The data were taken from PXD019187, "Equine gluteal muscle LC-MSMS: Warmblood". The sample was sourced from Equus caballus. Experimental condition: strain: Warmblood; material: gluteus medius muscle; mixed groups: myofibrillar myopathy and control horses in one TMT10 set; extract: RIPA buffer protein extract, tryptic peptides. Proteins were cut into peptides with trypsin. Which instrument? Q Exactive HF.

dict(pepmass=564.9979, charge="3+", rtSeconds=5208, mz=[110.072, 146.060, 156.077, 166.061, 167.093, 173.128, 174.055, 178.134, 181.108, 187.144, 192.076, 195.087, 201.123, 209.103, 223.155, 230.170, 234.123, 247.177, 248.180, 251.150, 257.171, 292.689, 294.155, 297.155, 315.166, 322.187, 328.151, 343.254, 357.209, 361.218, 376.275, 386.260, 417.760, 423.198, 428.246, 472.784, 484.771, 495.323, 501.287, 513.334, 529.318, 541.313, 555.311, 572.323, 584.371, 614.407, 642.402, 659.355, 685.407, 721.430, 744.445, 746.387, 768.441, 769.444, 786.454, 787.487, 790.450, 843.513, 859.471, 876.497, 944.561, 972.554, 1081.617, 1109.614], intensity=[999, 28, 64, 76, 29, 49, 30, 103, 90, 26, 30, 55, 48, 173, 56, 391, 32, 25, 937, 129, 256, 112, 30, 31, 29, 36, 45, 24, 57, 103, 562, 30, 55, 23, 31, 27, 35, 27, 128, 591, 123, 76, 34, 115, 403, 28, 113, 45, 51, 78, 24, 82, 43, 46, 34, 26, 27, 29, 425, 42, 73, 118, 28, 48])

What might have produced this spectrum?
1. [TMT6plex]-FTRSSSLTAHK[TMT6plex], probability 0.99

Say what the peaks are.
110.072 [immonium H], 173.128 [SL-CO internal], 181.108 [AH-CO internal], 201.123 [SL internal], 209.103 [AH internal], 230.170 [tag ion], 257.171 [y2^2+], 292.689 [y3^2+], 376.275 [y1], 495.323 [y2-H2O], 513.334 [y2], 555.311 [b8^2+], 584.371 [y3], 659.355 [b10^2+], 1081.617 [a8], 1109.614 [b8]

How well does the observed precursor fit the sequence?
Theoretical m/z 564.9981; mass error -0.3 ppm.

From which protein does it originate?
Uncharacterized protein (LOC100058982, A0A9L0RQY2), residues 738 to 748.